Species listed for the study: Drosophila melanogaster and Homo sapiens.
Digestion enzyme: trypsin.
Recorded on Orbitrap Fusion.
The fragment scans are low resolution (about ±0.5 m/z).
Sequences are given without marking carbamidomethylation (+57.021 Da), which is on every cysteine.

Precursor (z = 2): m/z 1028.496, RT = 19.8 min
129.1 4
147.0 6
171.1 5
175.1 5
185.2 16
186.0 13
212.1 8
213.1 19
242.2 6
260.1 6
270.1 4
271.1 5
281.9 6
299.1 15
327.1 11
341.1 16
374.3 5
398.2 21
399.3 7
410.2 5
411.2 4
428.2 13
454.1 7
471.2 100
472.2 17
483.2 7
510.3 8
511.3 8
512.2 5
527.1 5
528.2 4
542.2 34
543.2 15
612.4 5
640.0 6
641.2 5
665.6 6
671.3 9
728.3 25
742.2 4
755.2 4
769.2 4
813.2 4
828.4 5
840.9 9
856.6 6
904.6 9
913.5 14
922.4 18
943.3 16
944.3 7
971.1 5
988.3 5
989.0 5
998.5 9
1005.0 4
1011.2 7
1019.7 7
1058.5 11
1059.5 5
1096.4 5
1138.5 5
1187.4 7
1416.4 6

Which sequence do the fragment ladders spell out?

Precursor: m/z 1028.496; charge: 2+; neutral mass: 2054.977 Da.

y ladder, starting at 19.018 for water plus a proton, read from the C-terminus:
y1 147.0: +128.0 = K/Q
y2 260.1: +113.1 = L/I
y3 374.3: +114.2 = N
y4 471.2: +96.9 = P
y5 542.2: +71.0 = A
y6 671.3: +129.1 = E
y7 728.3: +57.0 = G
y9 943.3: +215.0 = a gap that may be K/Q + S, or N + T (this step gives no order)
y10 1058.5: +115.2 = D
y11 1187.4: +128.9 = E
y13 1416.4: +229.0 = a gap that may be D + N, or K/Q + T (this step gives no order)
From the last y ion to the intact peptide (MH+): 639.6 = a gap of unknown composition

Series: b; read from: N-terminus; start: a proton (1.007):
b2 213.1: +212.1 = a gap that may be D + P, or L/I + V (this step gives no order)
b3 341.1: +128.0 = K/Q
b4 398.2: +57.1 = G
b 755.2: +357.0 = a gap of unknown composition
b 998.5: +243.3 = a gap that may be D + K/Q, or E + N, or G + W, or R + S (this step gives no order)

Joining the ladders at b 398.2 and y 1416.4: 242.4 = a gap that may be E + L/I, or K/Q + N (this step gives no order)
Joining the ladders at b 755.2 and y 1416.4: 114.6 = D
Joining the ladders at b 755.2 and y 1187.4: 114.4 = N

Together the steps give (212.1 Da)(K/Q)G(242.4 Da)DNED(215.0 Da)GEAPNL(K/Q), with each open stretch written as its mass. Mass does not tell L from I, so L stands for either.

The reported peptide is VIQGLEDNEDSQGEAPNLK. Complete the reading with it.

The gap of 212.1 is VI, calculated 212.152.
The gap of 242.4 is LE, calculated 242.127.
The gap of 215.0 is SQ, calculated 215.091.
Whole peptide: calculated 2054.976 Da, measured 2054.977.

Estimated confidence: 99%
Ions assigned:
ion	m/z
y1	147.0
y2	260.1
y3	374.3
y4	471.2
y5	542.2
y6	671.3
y7	728.3
y9	943.3
y10	1058.5
y11	1187.4
y13	1416.4
y17²⁺	922.4
b2	213.1
b3	341.1
b4	398.2
b7	755.2
b9	998.5
y2-H2O	242.2
y17-H2O²⁺	913.5
b10-NH3	1096.4
a2	185.2
a5	483.2
a6	612.4
b4+i	399.3
y5+i	543.2
y9+i	944.3
y10+i	1059.5